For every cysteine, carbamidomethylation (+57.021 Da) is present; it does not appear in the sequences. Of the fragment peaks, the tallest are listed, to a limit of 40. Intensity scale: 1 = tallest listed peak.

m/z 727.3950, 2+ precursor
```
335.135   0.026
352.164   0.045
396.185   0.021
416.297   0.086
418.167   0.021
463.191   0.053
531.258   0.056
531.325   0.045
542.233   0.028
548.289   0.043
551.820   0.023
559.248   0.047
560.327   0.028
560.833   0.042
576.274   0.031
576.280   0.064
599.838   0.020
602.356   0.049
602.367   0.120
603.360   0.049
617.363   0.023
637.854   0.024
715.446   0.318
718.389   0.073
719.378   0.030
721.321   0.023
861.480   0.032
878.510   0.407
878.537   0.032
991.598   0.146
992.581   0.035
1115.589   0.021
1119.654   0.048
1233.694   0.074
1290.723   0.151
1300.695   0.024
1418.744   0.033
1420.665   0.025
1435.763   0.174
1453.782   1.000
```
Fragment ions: y3 +KIR = 416.297 | y4 +D = 531.325 | y5 +A = 602.367 | y6 +L = 715.446 | y7 +Y = 878.510 | y8 +L = 991.598 | y9 +Q = 1119.654 | y9++ = 560.327 | y10 +N = 1233.694 | y10++ = 617.363 | y11 +G = 1290.723 | b3 +YGN = 335.135 | b4 +Q = 463.191 | b5 +L = 576.280 | y7-NH3 = 861.480 | y9-NH3++ = 551.820 | b5-NH3 = 559.248 | b6-H2O = 721.321 | p-H2O++ = 718.389 | p = 1453.782
Best hit: YGNQLYLADKIR [99%]
Modified residues: none; Chemical formula: C66H104N18O19; Calculated mass: 1452.7725 Da; Mass error: +2.0 ppm; Source protein: L-type lectin-like domain-containing protein (D1632_03300, A0A3M7LE36); Observed mass: 1452.775 Da

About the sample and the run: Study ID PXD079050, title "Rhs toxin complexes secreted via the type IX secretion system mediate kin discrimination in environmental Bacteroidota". Organism of origin: Chryseobacterium nematophagum. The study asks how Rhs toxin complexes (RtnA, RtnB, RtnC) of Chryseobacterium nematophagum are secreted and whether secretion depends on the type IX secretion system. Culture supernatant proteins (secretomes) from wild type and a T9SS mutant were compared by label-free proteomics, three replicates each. Overnight culture supernatants were filtered and proteins precipitated with TCA, then digested with trypsin by FASP. Peptides were run by nanoLC on a C18 Aurora column coupled to a timsTOF HT in DDA-PASEF mode. Sample conditions: material: culture supernatant (secreted proteins); genotype: wild type; time: overnight culture; extract: TCA precipitation. The digestion used trypsin. Instrument = timsTOF HT.